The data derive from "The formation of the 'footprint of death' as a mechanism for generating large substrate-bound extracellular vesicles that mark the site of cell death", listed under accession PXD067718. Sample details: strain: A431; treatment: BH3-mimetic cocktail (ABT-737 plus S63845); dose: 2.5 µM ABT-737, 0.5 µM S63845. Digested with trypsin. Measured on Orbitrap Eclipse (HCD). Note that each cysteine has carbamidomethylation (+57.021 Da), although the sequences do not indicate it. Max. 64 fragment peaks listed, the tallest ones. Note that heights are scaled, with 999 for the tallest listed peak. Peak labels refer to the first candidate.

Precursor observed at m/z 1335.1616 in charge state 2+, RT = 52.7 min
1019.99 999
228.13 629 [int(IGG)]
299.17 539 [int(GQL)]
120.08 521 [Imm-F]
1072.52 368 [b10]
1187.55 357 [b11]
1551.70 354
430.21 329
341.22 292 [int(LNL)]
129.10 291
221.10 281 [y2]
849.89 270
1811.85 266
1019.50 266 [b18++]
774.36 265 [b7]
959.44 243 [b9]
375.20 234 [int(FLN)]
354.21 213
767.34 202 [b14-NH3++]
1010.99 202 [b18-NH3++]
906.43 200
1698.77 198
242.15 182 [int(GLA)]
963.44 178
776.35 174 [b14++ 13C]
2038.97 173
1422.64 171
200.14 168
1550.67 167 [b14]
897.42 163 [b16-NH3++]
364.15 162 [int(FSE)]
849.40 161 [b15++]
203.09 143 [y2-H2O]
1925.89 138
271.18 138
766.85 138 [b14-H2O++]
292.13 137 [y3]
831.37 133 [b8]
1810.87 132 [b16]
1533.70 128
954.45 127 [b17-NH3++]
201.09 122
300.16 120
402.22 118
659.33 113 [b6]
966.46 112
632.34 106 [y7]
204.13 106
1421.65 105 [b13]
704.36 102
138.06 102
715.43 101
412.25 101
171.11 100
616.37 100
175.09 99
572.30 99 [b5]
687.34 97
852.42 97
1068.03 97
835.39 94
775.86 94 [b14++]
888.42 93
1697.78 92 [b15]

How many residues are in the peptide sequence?
Length: 25 residues.

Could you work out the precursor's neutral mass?
From (m/z − 1.00728) × 2 we get 2668.309 Da.

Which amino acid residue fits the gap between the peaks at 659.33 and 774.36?
Taking the difference yields 115.03, in agreement with aspartate (D), residue mass 115.03.

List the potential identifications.
* KLDTNSDGQLDFSEFLNLIGGLAMA | 99%

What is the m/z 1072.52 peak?
m/z 1072.52 is labelled b10, which refers to the first 10 residues (KLDTNSDGQL), charge 1+.

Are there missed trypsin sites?
Missed after K1; count 1.

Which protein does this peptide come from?
Protein S100-A11 (S100A11, P31949), residues 66 to 90.